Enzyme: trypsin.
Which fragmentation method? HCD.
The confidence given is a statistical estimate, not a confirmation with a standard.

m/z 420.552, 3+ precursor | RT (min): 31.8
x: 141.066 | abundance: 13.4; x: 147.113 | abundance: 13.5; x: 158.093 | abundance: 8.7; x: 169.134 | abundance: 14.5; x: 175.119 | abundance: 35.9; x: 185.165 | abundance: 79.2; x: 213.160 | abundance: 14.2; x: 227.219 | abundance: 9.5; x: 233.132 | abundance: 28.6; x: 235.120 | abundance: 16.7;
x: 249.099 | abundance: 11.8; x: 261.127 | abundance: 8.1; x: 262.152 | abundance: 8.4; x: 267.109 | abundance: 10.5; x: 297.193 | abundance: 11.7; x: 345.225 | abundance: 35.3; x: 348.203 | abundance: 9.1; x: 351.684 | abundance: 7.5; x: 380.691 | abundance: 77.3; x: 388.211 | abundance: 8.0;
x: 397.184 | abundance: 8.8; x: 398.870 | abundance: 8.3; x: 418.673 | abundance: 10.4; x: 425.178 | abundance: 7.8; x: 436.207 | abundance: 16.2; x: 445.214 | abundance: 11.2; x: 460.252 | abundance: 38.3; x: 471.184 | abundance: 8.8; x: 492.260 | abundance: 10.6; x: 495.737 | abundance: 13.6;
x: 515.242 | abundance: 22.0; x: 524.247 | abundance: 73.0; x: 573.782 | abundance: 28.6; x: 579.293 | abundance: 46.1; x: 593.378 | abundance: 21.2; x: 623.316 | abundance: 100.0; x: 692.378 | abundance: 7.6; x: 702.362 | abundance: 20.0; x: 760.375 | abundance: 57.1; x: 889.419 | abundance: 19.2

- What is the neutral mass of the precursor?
  The calculation (m/z − 1.00728) × 3 returns 1258.634 Da.

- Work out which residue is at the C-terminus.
  R, arginine.

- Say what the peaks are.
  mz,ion
158.093,y1-NH3
175.119,y1
185.165,a2
213.160,b2
249.099,EH-H2O internal
267.109,EH internal
345.225,y3
380.691,y6^2+
425.178,GTEH internal
436.207,y7-H2O^2+
445.214,y7^2+
460.252,y4
495.737,y8^2+
515.242,y9-H2O^2+
524.247,y9^2+
573.782,y10^2+
623.316,y5
760.375,y6
889.419,y7

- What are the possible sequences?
  IVGTEHYDVAR
How sure: 0.99

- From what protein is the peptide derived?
  ATP synthase subunit beta (atp5f1b, A8WGC6), residues 401 to 411.

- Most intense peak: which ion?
  That peak, m/z 623.316, is y5: the last 5 residues (YDVAR), charge 1+.

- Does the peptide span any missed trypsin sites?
  There are none.

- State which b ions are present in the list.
  b2.